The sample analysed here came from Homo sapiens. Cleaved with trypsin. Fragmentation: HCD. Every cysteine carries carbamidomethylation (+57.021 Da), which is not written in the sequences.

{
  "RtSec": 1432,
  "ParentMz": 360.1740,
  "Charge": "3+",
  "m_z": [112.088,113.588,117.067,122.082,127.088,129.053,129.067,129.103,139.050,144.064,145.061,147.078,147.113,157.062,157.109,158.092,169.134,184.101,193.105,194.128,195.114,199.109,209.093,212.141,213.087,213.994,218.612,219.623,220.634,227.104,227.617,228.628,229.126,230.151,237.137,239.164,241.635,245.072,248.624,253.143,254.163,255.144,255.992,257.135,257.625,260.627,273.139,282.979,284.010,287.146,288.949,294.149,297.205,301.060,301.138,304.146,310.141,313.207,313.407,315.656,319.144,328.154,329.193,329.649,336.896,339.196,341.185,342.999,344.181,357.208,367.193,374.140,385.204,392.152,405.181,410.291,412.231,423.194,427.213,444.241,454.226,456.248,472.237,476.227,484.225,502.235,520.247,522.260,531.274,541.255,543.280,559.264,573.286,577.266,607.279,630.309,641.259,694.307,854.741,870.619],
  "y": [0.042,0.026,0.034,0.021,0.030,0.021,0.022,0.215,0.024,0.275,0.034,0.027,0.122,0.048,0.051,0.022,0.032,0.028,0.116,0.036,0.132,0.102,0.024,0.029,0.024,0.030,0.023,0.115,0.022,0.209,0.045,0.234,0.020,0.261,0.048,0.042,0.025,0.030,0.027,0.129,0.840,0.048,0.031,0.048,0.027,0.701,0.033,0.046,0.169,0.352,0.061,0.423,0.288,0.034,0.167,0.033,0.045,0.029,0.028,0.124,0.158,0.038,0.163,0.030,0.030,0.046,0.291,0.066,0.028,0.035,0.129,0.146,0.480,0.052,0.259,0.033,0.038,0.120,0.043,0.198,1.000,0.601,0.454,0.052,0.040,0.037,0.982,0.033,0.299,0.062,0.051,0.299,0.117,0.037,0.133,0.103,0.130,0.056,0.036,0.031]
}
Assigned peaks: y1 (147.113) | y2 (294.149) | y3 (423.194) | y4 (520.247) | y4^2 (260.627) | y5 (607.279) | y5^2 (304.146) | y6 (694.307) | b2 (254.163) | b3 (385.204) | b3^2 (193.105) | b4 (472.237) | b5 (559.264) | y1-H2O (129.103) | y2-CH4SO (230.151) | y3-H2O (405.181) | y4-CH4SO (456.248) | y4-H2O (502.235) | y4-CH4SO^2 (228.628) | y5-CH4SO (543.280) | y6-CH4SO (630.309) | b2-NH3 (237.137) | b3-H2O (367.193) | b3-H2O^2 (184.101) | b4-H2O (454.226) | b4-H2O^2 (227.617) | b5-H2O (541.255) | a3 (357.208) | a4 (444.241) | a5 (531.274) | int. PE-CO (199.109) | int. PE-H2O (209.093) | int. PE (227.104) | int. PEM(+15.99) (374.140) | R-NH3 immonium (112.088)
Candidate sequences:
1. RPMSSPEM(+15.99)K [near certain]
PTMs: oxidation on M8; Elemental formula: C43H75N13O15S2; Share of listed intensity explained: 67%; Cleavages seen: 7 of 8; Taxon: Homo sapiens